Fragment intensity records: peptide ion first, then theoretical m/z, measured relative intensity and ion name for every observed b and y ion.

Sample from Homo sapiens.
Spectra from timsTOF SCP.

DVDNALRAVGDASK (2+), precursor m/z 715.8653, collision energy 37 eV
[330.130,74%] [b3]
[420.209,67%] [y4]
[477.230,71%] [y5]
[515.210,52%] [b5]
[576.299,97%] [y6]
[784.395,100%] [b7]
[803.437,54%] [y8]
[954.500,74%] [b9]
[1126.549,76%] [b11]

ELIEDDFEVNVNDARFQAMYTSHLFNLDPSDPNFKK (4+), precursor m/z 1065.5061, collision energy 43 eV
[243.134,87%] [b2]
[356.218,52%] [b3]
[466.745,80%] [y8^2]
[485.261,52%] [b4]
[600.288,79%] [b5]
[633.372,77%] [y5]
[715.314,7%] [b6]
[879.944,100%] [y15^2]
[880.410,80%] [b15^2]
[932.484,37%] [y8]
[991.425,36%] [b8]
[1047.510,24%] [y9]
[1077.520,69%] [y18^2]
[1160.595,56%] [y10]
[1204.537,28%] [b10]
[1274.638,26%] [y11]
[1303.605,49%] [b11]

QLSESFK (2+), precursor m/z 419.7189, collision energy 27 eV
[242.150,12%] [b2]
[294.181,27%] [y2]
[329.182,16%] [b3]
[381.213,73%] [y3]
[458.225,9%] [b4]
[510.256,44%] [y4]
[597.288,100%] [y5]
[692.325,8%] [b6]
[710.372,24%] [y6]

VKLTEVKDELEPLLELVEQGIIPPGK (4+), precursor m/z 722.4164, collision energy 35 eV
[301.187,58%] [y3]
[398.240,100%] [y4]
[511.324,55%] [y5]
[624.408,35%] [y6]
[640.366,31%] [y12^2]
[642.856,32%] [b11^2]
[670.413,30%] [b6]
[681.429,46%] [y7]
[691.382,4%] [b12^2]
[747.924,46%] [b13^2]
[804.466,40%] [b14^2]
[809.488,47%] [y8]
[868.988,33%] [b15^2]
[925.530,42%] [b16^2]
[938.531,22%] [y9]
[975.064,41%] [b17^2]
[1037.599,38%] [y10]
[1132.125,41%] [b20^2]
[1155.662,24%] [b10]
[1284.705,9%] [b11]

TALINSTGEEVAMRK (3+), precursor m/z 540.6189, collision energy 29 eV
[286.176,61%] [b3]
[303.214,45%] [y2]
[434.254,41%] [y3]
[460.237,43%] [y8^2]
[505.292,77%] [y4]
[510.761,53%] [y9^2]
[513.303,29%] [b5]
[554.277,39%] [y10^2]
[600.335,39%] [b6]
[604.360,31%] [y5]
[611.298,100%] [y11^2]
[667.840,72%] [y12^2]
[724.382,68%] [y13^2]
[733.403,35%] [y6]
[759.901,39%] [y14^2]
[862.445,52%] [y7]
[919.467,85%] [y8]
[1020.514,35%] [y9]
[1107.546,46%] [y10]
[1221.589,14%] [y11]

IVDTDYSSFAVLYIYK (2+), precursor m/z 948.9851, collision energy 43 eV
[310.176,100%] [y2]
[328.187,60%] [b3]
[423.260,70%] [y3]
[429.234,81%] [b4]
[544.261,71%] [b5]
[586.324,56%] [y4]
[699.408,60%] [y5]
[707.325,57%] [b6]
[794.357,67%] [b7]
[798.476,42%] [y6]
[869.513,32%] [y7]
[881.389,19%] [b8]
[1016.582,60%] [y8]
[1099.494,19%] [b10]
[1103.614,52%] [y9]
[1190.646,8%] [y10]
[1311.647,26%] [b12]
[1468.736,20%] [y12]
[1569.784,39%] [y13]

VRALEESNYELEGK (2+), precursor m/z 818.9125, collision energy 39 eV
[204.134,17%] [y2]
[256.177,10%] [b2]
[327.214,22%] [b3]
[333.177,100%] [y3]
[440.298,27%] [b4]
[446.261,70%] [y4]
[569.341,22%] [b5]
[575.304,36%] [y5]
[698.383,24%] [b6]
[738.367,17%] [y6]
[785.415,6%] [b7]
[852.410,7%] [y7]
[899.458,30%] [b8]
[939.442,42%] [y8]
[1062.521,38%] [b9]
[1068.484,17%] [y9]
[1191.564,50%] [b10]
[1197.527,13%] [y10]
[1304.648,15%] [b11]
[1310.611,2%] [y11]
[1381.648,4%] [y12]
[1433.691,17%] [b12]
[1490.712,5%] [b13]

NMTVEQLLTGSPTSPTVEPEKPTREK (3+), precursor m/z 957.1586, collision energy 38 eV
[347.138,15%] [b3]
[379.730,62%] [y6^2]
[492.777,68%] [y8^2]
[575.249,50%] [b5]
[630.357,59%] [y5]
[749.399,55%] [y13^2]
[816.392,19%] [b7]
[848.449,100%] [y15^2]
[891.965,38%] [y16^2]
[920.476,46%] [y17^2]
[971.000,60%] [y18^2]
[1027.542,74%] [y19^2]
[1030.524,6%] [b9]
[1084.084,43%] [y20^2]
[1113.590,28%] [y9]
[1212.635,63%] [y22^2]

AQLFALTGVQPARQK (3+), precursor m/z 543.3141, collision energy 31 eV
[275.171,17%] [y2]
[300.185,31%] [y5^2]
[313.187,39%] [b3]
[364.214,25%] [y6^2]
[413.748,25%] [y7^2]
[431.272,21%] [y3]
[442.259,22%] [y8^2]
[460.255,14%] [b4]
[492.783,43%] [y9^2]
[502.310,21%] [y4]
[531.293,26%] [b5]
[549.325,45%] [y10^2]
[584.844,100%] [y11^2]
[599.362,85%] [y5]
[644.377,5%] [b6]
[658.378,27%] [y12^2]
[714.920,46%] [y13^2]
[727.421,74%] [y6]
[745.424,6%] [b7]
[802.446,18%] [b8]
[826.489,30%] [y7]
[883.511,56%] [y8]
[984.559,31%] [y9]
[1097.643,21%] [y10]
[1168.680,22%] [y11]

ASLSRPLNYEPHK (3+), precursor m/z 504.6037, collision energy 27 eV
[284.172,23%] [y2]
[306.677,40%] [b6^2]
[337.169,35%] [y5^2]
[363.219,21%] [b7^2]
[381.224,20%] [y3]
[499.259,6%] [y8^2]
[501.772,28%] [b9^2]
[510.267,32%] [y4]
[515.294,28%] [b5]
[577.309,28%] [y9^2]
[620.825,100%] [y10^2]
[673.330,16%] [y5]
[677.367,46%] [y11^2]
[720.883,35%] [y12^2]
[787.373,21%] [y6]
[839.473,13%] [b8]
[900.457,16%] [y7]
[997.510,25%] [y8]

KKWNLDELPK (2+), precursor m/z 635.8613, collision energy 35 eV
[244.166,51%] [y2]
[357.250,54%] [y3]
[443.277,81%] [b3]
[486.292,100%] [y4]
[557.319,21%] [b4]
[601.319,63%] [y5]
[670.404,64%] [b5]
[714.403,79%] [y6]
[785.430,44%] [b6]
[828.446,65%] [y7]
[914.473,60%] [b7]
[1014.525,46%] [y8]
[1027.557,46%] [b8]
[1142.620,6%] [y9]

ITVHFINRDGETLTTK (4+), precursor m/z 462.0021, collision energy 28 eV
[248.160,23%] [y2]
[349.208,45%] [y3]
[451.266,54%] [b4]
[462.292,55%] [y4]
[567.791,74%] [y10^2]
[598.335,67%] [b5]
[624.333,79%] [y11^2]
[641.831,81%] [b11^2]
[692.354,54%] [b12^2]
[692.383,93%] [y6]
[697.867,100%] [y12^2]
[749.404,8%] [y7]
[766.397,68%] [y13^2]
[864.431,15%] [y8]
[1020.532,58%] [y9]
[1134.575,41%] [y10]

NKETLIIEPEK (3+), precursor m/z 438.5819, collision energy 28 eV
[373.208,100%] [y3]
[473.235,20%] [b4]
[502.251,35%] [y4]
[586.320,24%] [b5]
[615.335,39%] [y5]
[699.404,25%] [b6]
[728.419,27%] [y6]